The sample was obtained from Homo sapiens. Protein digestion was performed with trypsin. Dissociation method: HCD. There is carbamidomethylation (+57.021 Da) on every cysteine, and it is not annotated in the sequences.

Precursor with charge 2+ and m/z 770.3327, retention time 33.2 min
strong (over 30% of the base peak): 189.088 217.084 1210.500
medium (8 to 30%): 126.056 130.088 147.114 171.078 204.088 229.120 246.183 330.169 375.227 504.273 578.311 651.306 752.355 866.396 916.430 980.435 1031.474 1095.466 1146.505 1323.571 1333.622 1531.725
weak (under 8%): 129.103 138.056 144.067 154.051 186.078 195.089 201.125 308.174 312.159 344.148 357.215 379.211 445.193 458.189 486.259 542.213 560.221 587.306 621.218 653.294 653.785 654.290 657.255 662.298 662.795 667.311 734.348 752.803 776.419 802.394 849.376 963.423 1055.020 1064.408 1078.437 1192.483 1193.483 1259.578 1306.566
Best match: SELDDNNTM(ox)EEVK - almost certain
Modifications: oxidation on M9
Calculated mass: 1538.6406 Da
Mass error: +6.6 ppm
Matched intensity: 79%
Cleavages seen: 11 of 12
From protein: Dentin matrix acidic phosphoprotein 1 (DMP1, Q13316)
Order not fixed by the main ion series: S1-E2
Annotation: y1 at 147.114 | y2 at 246.183 | y3 at 375.227 | y4 at 504.273 | y5 at 651.306 | y6 at 752.355 | y7 at 866.396 | y8 at 980.435 | y9 at 1095.466 | y10 at 1210.500 | y11 at 1323.571 | y11++ at 662.298 | b2 at 217.084 | b3 at 330.169 | b4 at 445.193 | b5 at 560.221 | y1-H2O at 129.103 | y1-NH3 at 130.088 | y3-H2O at 357.215 | y4-H2O at 486.259 | y5-CH4SO at 587.306 | y6-H2O at 734.348 | y7-NH3 at 849.376 | y8-NH3 at 963.423 | y9-CH4SO at 1031.474 | y9-NH3 at 1078.437 | y10-CH4SO at 1146.505 | y10-H2O at 1192.483 | y10-NH3 at 1193.483 | y11-CH4SO at 1259.578 | y11-NH3 at 1306.566 | y11-H2O++ at 653.294 | y11-NH3++ at 653.785 | b3-H2O at 312.159 | b5-H2O at 542.213 | a2 at 189.088 | int(LD-CO) at 201.125 | int(LD) at 229.120 | int(LDD) at 344.148 | int(LDDN) at 458.189 | y11-NH3++ isotope at 654.290 | y11++ isotope at 662.795